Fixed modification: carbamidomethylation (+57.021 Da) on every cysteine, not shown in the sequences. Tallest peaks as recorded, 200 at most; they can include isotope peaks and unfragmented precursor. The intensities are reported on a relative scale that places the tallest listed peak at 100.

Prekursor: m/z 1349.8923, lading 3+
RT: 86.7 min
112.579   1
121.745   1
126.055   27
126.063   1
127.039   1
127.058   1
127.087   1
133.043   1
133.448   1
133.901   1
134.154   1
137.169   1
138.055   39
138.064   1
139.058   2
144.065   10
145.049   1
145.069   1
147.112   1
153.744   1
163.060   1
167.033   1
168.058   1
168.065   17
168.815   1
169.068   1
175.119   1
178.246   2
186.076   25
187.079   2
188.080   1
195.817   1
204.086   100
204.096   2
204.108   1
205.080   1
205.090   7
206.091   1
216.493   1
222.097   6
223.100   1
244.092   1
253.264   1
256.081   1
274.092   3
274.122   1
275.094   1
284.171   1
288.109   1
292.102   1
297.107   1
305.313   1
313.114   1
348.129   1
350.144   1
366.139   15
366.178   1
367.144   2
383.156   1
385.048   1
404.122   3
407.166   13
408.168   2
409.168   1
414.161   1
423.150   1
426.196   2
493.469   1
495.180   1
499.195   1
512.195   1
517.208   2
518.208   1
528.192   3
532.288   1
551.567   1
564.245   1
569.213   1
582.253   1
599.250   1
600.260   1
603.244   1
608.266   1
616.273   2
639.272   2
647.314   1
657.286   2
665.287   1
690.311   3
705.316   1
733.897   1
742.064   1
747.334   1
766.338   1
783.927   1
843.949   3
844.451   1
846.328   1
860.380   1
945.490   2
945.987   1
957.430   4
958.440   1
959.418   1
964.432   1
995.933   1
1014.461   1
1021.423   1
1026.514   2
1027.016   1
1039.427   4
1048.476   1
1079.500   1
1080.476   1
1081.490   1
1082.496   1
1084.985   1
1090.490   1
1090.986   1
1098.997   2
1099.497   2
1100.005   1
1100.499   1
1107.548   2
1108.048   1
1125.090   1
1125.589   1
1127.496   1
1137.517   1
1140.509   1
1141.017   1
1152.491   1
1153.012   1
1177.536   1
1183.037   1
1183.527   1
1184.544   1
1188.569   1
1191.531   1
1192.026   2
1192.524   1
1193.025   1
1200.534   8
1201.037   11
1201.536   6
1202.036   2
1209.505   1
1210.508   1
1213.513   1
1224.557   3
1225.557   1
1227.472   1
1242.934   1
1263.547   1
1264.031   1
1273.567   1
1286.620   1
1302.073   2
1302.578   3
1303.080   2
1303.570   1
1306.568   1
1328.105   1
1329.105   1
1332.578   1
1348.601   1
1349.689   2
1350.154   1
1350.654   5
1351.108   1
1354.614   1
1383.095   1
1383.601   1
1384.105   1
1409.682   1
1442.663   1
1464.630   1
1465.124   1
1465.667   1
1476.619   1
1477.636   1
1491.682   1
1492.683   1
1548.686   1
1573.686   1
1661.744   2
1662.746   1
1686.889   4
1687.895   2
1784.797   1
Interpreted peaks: nothing assigned
Sequence: unidentified
Neutral mass: 4046.655 Da

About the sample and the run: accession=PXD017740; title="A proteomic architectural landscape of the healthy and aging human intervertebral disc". Derived from Homo sapiens. Pulverised disc tissue extracted with 4M GuHCl, ethanol precipitated, reduced/alkylated, trypsin/LysC digested, high-pH reversed-phase fractionated into 4 fractions; nanoLC C18 50 cm, Orbitrap Fusion Lumos, positive DDA, HCD, label-free MaxQuant LFQ. Sample details: material: intervertebral disc; extract: 4M guanidine hydrochloride extract, tryptic peptides; fraction: high pH reversed-phase fraction 2. Protease for the digest: trypsin. Run on Orbitrap Fusion Lumos, fragmented with HCD.